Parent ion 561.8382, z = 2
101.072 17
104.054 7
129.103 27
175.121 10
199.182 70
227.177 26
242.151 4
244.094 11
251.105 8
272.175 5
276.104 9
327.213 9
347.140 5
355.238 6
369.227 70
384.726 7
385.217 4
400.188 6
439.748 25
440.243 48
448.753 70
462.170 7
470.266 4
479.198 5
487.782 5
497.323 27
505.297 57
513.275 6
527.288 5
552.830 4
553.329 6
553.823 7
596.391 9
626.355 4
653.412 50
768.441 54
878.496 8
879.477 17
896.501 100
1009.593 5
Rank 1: IIQDGVKPPR
Chance of being right: 0.99
Mods: none
Molecular formula: C50H87N15O14
Precursor error: +5.5 ppm
Specificity: one end was not made by the enzyme
Stretches of unproven order: none
Assigned peaks: 101.072 (imm(Q)) | 175.121 (y1) | 199.182 (a2) | 227.177 (b2) | 242.151 (int(IQ)) | 244.094 (int(QD)) | 272.175 (y2) | 327.213 (y6²⁺) | 355.238 (b3) | 369.227 (y3) | 384.726 (y7²⁺) | 400.188 (int(QDGV)) | 439.748 (y8-H2O²⁺) | 440.243 (y8-NH3²⁺) | 448.753 (y8²⁺) | 470.266 (b4) | 497.323 (y4) | 505.297 (y9²⁺) | 527.288 (b5) | 552.830 (prec-H2O²⁺) | 553.329 (prec-NH3²⁺) | 596.391 (y5) | 626.355 (b6) | 653.412 (y6) | 768.441 (y7) | 878.496 (y8-H2O) | 879.477 (y8-NH3) | 896.501 (y8) | 1009.593 (y9)

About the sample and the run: Sample from Desulfofundulus sp. TPOSR. Sample conditions: strain: TPOSR (DSM 110707); genome: GCF_011393055.1; material: cells; treatment: methanol (20 mM) as electron donor; time: mid-exponential phase. Cleaved with trypsin. Setup: Orbitrap Exploris 480, HCD.